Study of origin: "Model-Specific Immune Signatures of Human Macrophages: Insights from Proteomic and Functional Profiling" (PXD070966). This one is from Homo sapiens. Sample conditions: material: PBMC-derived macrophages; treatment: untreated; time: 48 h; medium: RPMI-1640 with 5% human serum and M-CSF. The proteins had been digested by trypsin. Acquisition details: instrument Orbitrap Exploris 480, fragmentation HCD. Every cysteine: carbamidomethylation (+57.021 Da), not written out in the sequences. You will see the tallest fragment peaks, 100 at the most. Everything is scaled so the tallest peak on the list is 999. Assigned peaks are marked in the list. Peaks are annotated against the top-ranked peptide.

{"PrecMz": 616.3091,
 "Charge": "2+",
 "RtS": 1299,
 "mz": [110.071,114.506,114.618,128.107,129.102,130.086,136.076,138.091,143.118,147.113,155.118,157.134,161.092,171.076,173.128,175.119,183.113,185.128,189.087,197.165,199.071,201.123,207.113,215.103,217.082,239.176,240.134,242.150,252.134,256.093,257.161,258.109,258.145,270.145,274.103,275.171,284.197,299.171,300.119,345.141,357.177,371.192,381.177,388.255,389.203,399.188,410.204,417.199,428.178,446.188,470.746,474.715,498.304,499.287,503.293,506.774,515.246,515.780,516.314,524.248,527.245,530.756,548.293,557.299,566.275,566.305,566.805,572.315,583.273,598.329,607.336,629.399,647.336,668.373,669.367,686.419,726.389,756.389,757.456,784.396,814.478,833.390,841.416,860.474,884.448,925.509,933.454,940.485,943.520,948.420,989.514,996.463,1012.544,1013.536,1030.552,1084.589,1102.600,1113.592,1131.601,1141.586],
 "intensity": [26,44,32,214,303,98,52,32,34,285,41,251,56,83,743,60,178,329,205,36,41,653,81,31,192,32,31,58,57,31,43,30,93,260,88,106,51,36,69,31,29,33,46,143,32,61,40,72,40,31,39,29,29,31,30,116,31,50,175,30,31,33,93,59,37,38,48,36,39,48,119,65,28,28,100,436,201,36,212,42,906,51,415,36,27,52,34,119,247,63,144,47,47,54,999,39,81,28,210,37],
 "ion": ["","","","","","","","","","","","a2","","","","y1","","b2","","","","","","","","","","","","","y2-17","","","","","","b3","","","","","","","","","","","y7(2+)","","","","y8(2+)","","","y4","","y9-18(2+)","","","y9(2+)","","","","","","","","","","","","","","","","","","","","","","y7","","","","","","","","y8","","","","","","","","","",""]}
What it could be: {"ALVDGP(ox)CTQVR": "low, 40%"}